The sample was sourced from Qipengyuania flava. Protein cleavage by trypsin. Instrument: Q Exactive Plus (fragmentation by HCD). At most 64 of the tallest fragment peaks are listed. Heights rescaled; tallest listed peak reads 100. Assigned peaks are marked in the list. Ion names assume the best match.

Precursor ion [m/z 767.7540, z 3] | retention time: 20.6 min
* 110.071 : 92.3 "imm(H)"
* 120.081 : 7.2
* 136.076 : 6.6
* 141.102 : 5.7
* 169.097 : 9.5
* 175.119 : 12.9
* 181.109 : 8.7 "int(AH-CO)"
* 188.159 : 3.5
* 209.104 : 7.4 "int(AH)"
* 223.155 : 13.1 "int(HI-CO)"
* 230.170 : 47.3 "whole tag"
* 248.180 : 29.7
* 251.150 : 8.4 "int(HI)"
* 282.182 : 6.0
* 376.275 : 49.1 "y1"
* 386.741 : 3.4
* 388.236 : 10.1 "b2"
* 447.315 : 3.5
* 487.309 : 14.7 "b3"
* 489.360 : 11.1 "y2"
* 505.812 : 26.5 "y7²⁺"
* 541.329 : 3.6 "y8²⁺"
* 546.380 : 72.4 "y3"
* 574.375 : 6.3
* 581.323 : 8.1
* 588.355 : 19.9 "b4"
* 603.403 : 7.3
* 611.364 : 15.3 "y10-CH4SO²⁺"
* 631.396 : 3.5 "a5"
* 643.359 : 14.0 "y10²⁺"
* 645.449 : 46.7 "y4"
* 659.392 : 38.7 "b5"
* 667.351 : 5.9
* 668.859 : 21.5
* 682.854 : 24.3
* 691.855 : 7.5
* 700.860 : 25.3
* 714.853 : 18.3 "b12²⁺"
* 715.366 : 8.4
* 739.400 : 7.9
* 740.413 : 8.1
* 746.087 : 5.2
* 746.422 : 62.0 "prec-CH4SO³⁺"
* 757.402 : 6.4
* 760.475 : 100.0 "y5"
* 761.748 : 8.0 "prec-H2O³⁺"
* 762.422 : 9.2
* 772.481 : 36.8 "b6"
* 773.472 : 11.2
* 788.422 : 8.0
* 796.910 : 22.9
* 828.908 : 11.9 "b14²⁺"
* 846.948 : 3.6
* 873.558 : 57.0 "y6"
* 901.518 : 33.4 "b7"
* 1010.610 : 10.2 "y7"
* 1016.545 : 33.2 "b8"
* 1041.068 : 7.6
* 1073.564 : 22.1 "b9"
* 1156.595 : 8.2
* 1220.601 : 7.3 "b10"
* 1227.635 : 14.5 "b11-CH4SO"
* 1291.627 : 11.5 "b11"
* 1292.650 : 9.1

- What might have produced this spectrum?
  [TMT6plex]-GTVTAIEN[Deamidated]GM[Oxidation]AHIDVGLK[TMT6plex] (confident)

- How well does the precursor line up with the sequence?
  The m/z calculates to 767.7557, so the error is -2.2 ppm.

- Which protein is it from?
  30S ribosomal protein S1 (D0Y83_12225, A0A222ETR1), residues 35 to 52.